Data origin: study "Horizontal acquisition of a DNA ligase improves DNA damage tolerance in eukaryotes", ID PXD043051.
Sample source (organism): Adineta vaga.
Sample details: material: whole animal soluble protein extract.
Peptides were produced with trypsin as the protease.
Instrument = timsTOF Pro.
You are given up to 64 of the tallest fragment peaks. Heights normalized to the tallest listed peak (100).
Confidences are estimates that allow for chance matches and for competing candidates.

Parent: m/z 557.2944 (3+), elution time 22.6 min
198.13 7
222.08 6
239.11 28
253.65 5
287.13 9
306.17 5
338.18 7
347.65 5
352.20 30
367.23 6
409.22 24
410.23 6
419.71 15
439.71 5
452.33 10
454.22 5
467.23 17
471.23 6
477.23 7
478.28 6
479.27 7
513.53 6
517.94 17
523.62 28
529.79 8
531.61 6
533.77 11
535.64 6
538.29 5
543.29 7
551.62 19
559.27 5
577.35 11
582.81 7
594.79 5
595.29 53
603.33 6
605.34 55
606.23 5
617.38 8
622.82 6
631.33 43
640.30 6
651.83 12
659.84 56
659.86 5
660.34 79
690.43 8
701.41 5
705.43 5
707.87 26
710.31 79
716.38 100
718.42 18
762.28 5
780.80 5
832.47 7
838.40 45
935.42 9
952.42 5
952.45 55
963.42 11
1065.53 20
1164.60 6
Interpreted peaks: 467.23: y3 | 595.29: y4 | 710.31: y5 | 838.40: y6 | 419.71: y6++ | 952.45: y7 | 1065.53: y8 | 1164.60: y9 | 582.81: y9++ | 631.33: y10++ | 659.84: y11++ | 716.38: y12++ | 523.62: y13+++ | 239.11: b2 | 352.20: b3 | 409.22: b4 | 605.34: b6 | 718.42: b7 | 832.47: b8 | 538.29: b10++ | 287.13: y2-NH3 | 935.42: y7-NH3 | 622.82: y10-NH3++ | 707.87: y12-NH3++ | 529.79: b10-NH3++ | 577.35: a6 | 690.43: a7 | 551.62: p-NH3+++ | 367.23: internal-LGPV | 660.34: y11++ isotope
Top hit: THLGPVINKDQYER
Chance of being right: 99%
Modified residues: none
Formula: C73H116N22O23
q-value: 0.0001
Neutral mass: 1668.861 Da
Stretches of unproven order: Y12-R14